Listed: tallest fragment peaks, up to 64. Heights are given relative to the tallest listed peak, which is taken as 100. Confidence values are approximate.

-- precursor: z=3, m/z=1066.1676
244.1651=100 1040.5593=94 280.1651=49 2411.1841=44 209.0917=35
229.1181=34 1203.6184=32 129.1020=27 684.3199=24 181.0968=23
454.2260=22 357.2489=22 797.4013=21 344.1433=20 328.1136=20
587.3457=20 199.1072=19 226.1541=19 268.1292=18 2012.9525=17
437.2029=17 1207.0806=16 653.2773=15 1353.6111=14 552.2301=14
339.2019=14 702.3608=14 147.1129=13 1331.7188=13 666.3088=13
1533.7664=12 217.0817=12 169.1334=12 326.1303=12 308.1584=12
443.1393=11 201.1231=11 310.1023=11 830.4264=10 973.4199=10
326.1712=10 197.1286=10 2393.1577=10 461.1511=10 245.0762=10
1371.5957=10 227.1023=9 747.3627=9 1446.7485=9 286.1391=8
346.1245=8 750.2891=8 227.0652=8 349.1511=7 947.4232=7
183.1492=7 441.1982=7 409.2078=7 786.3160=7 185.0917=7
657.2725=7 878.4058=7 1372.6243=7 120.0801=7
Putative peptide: EPVEDTDPSTLSFNMSDKYPIQDTELPK 99%
PTMs: none
Molecular formula: C139H214N32O52S
Monoisotopic mass: 3195.4806 Da
Precursor error: +0.1 ppm
Intensity explained: 78%
Cleavages seen: 15 of 27
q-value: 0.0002
Measured neutral mass: 3195.481 Da
Order taken from the database: E1-P2, E4-D7, P8-L11, S12-M15, P20-I21, T24-E25
Peak labels: y1 147.1129; y2 244.1651; y3 357.2489; y5 587.3457; y6 702.3608; y7 830.4264; y9 1040.5593; y10 1203.6184; y11 1331.7188; y12 1446.7485; y13 1533.7664; y17 2012.9525; y21 2411.1841; b2 227.1023; b3 326.1712; b7 786.3160; y1-H2O 129.1020; y2-H2O 226.1541; y21-H2O 2393.1577; b2-H2O 209.0917; b3-H2O 308.1584; b4-H2O 437.2029; b5-H2O 552.2301; b6-H2O 653.2773; a2 199.1072; internal-PV-CO 169.1334; internal-PS 185.0917; internal-PV 197.1286; internal-LS 201.1231; internal-DT 217.0817; internal-ED-H2O 227.0652; internal-VE 229.1181; internal-ED 245.0762; internal-PST-H2O 268.1292; internal-PST 286.1391; internal-EDT-H2O 328.1136; internal-PIQ 339.2019; internal-VED 344.1433; internal-EDT 346.1245; internal-SFN 349.1511; internal-PVED 441.1982; internal-PIQD 454.2260; internal-EDTD 461.1511; internal-PVEDTD 657.2725; internal-PIQDTE 684.3199; immonium F 120.0801

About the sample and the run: The proteins had been digested by trypsin. What were the spectra measured on? Orbitrap Fusion Lumos.